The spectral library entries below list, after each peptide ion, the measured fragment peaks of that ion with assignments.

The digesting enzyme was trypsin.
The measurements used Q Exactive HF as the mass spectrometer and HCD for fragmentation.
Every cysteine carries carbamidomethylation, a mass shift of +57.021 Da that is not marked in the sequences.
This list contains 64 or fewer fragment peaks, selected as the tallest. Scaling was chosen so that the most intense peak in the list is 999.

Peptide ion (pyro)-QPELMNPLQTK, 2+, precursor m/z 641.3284
102.055 427 imm. E
104.053 89 imm. M
110.072 110
118.917 59
120.081 295
129.102 282 y1-H2O
130.065 76
130.087 59 y1-NH3
132.081 64
136.076 256
147.113 79 y1
159.091 306
169.061 67
171.112 58
175.119 71
181.097 120 a2
187.086 73
197.129 200
209.092 306 b2
211.144 81 internal PL
230.114 608 internal QT
243.133 68 internal EL
248.159 237 y2
274.119 226
283.104 120
338.134 999 b3
339.202 122 internal PLQ
358.208 103 y3-H2O
376.218 111 y3
393.142 69
423.221 389 a4
447.256 346
451.221 536 b4
583.255 79
586.356 875 y5
633.334 103
683.894 119
690.360 205
700.397 578 y6
716.292 75
774.411 112
777.389 360
831.434 290 y7
Certainty: 0.99

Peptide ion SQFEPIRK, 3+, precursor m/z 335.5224
102.055 290 imm. E
104.053 119
105.066 360
110.071 140
120.081 999 imm. F
120.089 61
129.066 58
129.102 621 y1-H2O
130.086 202 y1-NH3
136.075 335
147.113 324 y1
158.091 42
164.034 56
169.133 210
173.128 147
175.118 363
181.059 164
185.129 43
186.091 57
197.128 240
201.124 44
215.138 153
216.097 189 b2
217.136 65
231.113 231
233.070 42
246.156 224
249.123 358
249.160 42
257.037 62
257.177 334 y4++
257.967 201
259.963 40
262.956 44
265.008 66
275.978 158
277.119 66
288.202 55
300.506 49
303.213 127 y2
312.694 119 y5-H2O++
314.167 117
317.193 339
367.242 53 internal PIR
378.719 55
385.255 504
416.296 156 y3
430.276 411
444.239 121
450.751 73 y7-NH3++
478.281 50
488.282 136
513.351 966 y4
642.388 170 y5
Certainty: 0.99

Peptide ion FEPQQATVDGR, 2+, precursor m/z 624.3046
112.087 16 imm. R-NH3
115.087 25
120.081 154 imm. F
129.103 246
130.087 99
136.076 68
147.113 418
149.045 16
167.055 17
169.097 45
175.119 63 y1
197.130 16
198.125 17
201.124 27
217.083 21
221.084 46
223.108 556
225.044 51
226.119 233
229.118 91
232.141 145 y2
239.094 89
244.129 110
249.124 115 a2
251.103 816
262.140 999
277.119 56 b2
295.103 20
296.198 17
299.065 16
310.177 54
346.178 17 a3
347.166 17 y3
354.177 59 internal PQQ
357.215 27
364.187 156
375.224 695
379.712 22
392.181 27
397.173 62
428.718 25 y8-H2O++
446.239 16 y4
474.242 78
477.738 59 y9-NH3++
479.215 140
482.264 23
486.250 271 y9++
511.754 129
538.288 97
547.285 69 y5
607.308 70
616.794 16
617.300 76
618.319 109 y6
659.340 16
729.352 42 y7-NH3
746.379 185 y7
772.422 16
777.373 76
779.307 17
857.427 16
874.438 23 y8
971.497 157 y9
1076.502 19
Certainty: 0.99

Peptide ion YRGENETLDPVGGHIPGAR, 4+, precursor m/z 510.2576
101.071 141
102.055 284 imm. E
104.053 147
110.071 131 imm. H
120.081 815
129.102 676
130.064 104
131.081 91
136.075 656 imm. Y
147.112 301
159.076 301
159.091 125
159.113 90
169.134 99
170.059 106
172.116 113
175.118 362 y1
185.091 91
185.164 138
186.124 109
187.108 100
187.144 999
191.117 172
197.128 84
199.178 249
201.124 213
213.159 161
215.138 773
217.082 98
217.136 277
219.149 130
229.118 111
231.096 91
233.164 289
245.113 119 b4-NH3++
251.105 428
328.221 115
332.108 129
341.216 291
382.708 120 y8++
383.210 135 y4-NH3
400.228 389 y4
448.228 130 internal PVGGH
480.772 660 y10++
506.234 106 b4
538.286 101 y11++
565.266 169
575.347 319
591.306 532
612.339 100
613.361 175
620.275 132 b5
650.366 100 y6
690.373 455 y7-NH3
749.331 128 b6
764.409 360 y8
791.386 101
799.431 105
803.458 833
Certainty: 0.99

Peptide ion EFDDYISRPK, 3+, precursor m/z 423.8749
101.071 152
102.055 69 a1
110.072 208
119.081 123
120.081 780 imm. F
129.066 79
129.102 242 y1-H2O
130.065 35
130.086 134 y1-NH3
136.076 999 imm. Y
143.118 593
147.113 283 y1
159.091 91
171.113 158
173.129 40
175.119 197
185.055 36
186.090 77
195.076 42
197.128 73
201.124 40
203.066 33
230.113 84
231.062 63
231.113 714
242.149 101
244.165 91 y2
248.160 93
249.123 73 a2
249.160 150
251.102 166
253.092 35
259.106 132 b2-H2O
260.197 35
266.121 75
277.154 68
288.203 89
341.216 69
359.202 39
382.227 71 y6++
387.269 80
394.124 80 internal DDY
408.230 122
416.262 227
434.238 123
438.271 90
457.223 34
465.743 98
473.304 38
476.265 34
487.299 659 y4
488.243 37 y8-H2O++
497.253 96 y8++
515.329 167
522.286 35
562.298 90
577.799 71
600.382 319 y5
605.305 37
675.382 266
678.394 203
716.412 104
763.442 36 y6
815.451 34
Certainty: 0.99

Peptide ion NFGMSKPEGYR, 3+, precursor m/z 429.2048
101.071 60
102.055 47 imm. E
103.039 64
104.053 53 imm. M
110.072 108
113.071 74
115.086 50
120.081 330 imm. F
129.102 438
130.065 61
130.086 56
133.061 78
133.086 56
136.076 155 imm. Y
143.118 85
147.076 49
147.112 123
149.045 200
159.092 42
167.055 108
175.119 119 y1
187.144 275
199.180 124
201.123 50
204.134 55
208.953 340
210.949 76
212.102 48
214.117 49
215.138 144
216.133 104
217.097 42
217.137 116
234.123 150 a2
244.164 52
272.172 191
298.140 59
311.153 62 y5++
318.923 77
329.036 89
341.017 264
358.019 79
359.027 999
361.024 59
365.157 143
383.169 55
394.518 53
395.199 50 y3
411.164 60
416.756 129
417.252 66
417.853 56
418.716 44 y7++
512.752 81 y9++
517.310 71
542.328 107
574.357 54
575.818 45
593.415 41
621.296 305 y5
621.402 74
634.348 189
643.373 105
645.394 94
Certainty: 0.98